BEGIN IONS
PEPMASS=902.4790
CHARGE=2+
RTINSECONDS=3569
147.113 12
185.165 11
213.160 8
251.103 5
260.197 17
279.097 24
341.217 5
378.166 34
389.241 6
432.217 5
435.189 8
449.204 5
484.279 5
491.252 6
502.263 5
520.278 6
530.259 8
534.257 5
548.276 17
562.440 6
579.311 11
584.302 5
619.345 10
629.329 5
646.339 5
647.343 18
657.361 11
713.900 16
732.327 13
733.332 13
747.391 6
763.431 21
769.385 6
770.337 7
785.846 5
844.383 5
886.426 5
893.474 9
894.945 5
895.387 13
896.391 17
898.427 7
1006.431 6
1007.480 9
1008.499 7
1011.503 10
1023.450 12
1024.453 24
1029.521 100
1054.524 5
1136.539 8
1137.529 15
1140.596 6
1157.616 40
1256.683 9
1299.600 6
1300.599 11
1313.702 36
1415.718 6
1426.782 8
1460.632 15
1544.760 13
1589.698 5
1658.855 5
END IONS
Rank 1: YDVLGVKPNATQEELK
How sure: secure, 99%
Mods: none | Calculated monoisotopic mass: 1802.9414 Da | Observed mass: 1802.943 Da
Peak identities:
y1: 147.11
int. VL-CO: 185.17
int. VL: 213.16
a2: 251.10
y2: 260.20
b2: 279.10
b3: 378.17
y3: 389.24
b4: 491.25
b10-H2O++: 520.28
b5-H2O: 530.26
b5: 548.28
y10++: 579.31
a6: 619.35
b6-H2O: 629.33
y5: 646.34
b6: 647.34
y12++: 657.36
y13++: 713.90
y6: 747.39
y14++: 763.43
precursor-H2O++: 893.47
y9-H2O: 1011.50
y9: 1029.52
b11-H2O: 1140.60
y10: 1157.62
y11: 1256.68
y12: 1313.70
b13: 1415.72
y13: 1426.78
b14: 1544.76

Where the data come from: organism=Homo sapiens. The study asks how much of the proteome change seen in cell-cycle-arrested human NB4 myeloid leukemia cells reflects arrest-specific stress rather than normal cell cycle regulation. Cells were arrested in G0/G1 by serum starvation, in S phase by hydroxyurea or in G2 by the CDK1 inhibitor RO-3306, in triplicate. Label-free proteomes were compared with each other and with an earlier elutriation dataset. Spectra were acquired by HCD fragmentation.